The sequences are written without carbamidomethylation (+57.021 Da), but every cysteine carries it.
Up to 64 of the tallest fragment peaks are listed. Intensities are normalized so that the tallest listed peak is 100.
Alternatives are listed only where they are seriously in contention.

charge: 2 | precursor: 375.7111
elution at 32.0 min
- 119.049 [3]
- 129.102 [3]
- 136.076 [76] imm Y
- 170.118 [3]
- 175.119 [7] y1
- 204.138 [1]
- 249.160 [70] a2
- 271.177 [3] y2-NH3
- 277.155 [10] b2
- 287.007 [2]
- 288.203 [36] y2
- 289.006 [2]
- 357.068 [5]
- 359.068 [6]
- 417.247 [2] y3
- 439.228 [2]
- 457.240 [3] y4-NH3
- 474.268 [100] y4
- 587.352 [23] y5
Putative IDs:
1. YLGELR: 90%
2. YIGELR: 10%
The sequence fits with Ile and with Leu.
Mods: none | Matched intensity: 92% | Order taken from the database: none

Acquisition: Species sampled: Homo sapiens. Ions fragmented via HCD.